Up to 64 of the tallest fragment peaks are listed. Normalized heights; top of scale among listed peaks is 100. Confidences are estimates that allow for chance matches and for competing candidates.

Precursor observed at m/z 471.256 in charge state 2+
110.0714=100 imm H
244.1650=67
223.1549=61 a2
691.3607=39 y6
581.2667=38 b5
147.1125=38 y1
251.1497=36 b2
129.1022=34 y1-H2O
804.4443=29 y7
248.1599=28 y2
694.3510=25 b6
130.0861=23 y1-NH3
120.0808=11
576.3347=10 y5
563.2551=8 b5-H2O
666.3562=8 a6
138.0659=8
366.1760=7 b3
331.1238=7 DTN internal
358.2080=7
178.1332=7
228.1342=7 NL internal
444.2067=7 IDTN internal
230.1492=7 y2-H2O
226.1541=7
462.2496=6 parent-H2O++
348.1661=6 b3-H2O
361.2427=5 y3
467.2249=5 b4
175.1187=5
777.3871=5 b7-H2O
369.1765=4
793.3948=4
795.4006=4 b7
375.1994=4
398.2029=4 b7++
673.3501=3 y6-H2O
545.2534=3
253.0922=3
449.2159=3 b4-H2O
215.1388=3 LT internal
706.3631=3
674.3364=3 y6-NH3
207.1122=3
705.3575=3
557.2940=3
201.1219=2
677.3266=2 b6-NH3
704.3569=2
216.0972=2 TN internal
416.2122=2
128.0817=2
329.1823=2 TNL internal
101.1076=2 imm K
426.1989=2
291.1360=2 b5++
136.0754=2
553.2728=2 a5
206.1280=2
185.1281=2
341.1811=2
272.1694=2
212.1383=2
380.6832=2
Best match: HIDTNLTK
Probability: 99%
PTMs: none
Molecular formula: C40H68N12O14
Cleavages seen: 7 of 7
Protein's organism: Marchantia polymorpha
Measured neutral mass: 940.497 Da

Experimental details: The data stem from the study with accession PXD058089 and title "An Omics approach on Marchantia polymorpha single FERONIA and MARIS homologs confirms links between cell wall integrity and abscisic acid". The sample analysed here came from Marchantia polymorpha. Experimental condition: run type: fraction series; material: thallus with rhizoids; pooled conditions: Tak-1, Tak-2, Mpfer-1, Mpmri-1; extract: strong cation exchange fractionation; fraction: SCX fraction 7. Protease for the digest: trypsin. Recorded with HCD fragmentation (instrument: Q Exactive Plus).